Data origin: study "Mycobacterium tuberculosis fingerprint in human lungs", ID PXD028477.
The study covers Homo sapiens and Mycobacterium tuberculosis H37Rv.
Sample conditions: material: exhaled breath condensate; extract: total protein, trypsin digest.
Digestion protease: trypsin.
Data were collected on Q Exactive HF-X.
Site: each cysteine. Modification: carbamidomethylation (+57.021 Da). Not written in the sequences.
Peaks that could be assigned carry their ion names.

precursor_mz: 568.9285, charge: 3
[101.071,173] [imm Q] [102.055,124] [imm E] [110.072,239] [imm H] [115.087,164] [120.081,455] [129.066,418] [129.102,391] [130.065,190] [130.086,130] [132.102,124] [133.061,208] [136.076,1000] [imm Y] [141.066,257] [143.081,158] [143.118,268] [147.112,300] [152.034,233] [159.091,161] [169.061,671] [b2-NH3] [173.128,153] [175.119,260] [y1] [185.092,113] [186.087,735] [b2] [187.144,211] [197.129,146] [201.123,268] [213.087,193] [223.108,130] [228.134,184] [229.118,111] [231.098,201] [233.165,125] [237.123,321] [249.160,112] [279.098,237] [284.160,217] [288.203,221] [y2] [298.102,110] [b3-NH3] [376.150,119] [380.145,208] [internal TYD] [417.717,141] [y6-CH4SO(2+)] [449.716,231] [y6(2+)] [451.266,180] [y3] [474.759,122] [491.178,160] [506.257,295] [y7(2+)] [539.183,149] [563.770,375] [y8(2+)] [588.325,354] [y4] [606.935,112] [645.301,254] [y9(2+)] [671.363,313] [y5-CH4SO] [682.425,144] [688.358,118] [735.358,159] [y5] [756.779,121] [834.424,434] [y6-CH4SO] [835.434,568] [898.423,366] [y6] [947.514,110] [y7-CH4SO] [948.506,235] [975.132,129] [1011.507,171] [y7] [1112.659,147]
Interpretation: GQETYDIYM[Oxidation]HYLR, near certain
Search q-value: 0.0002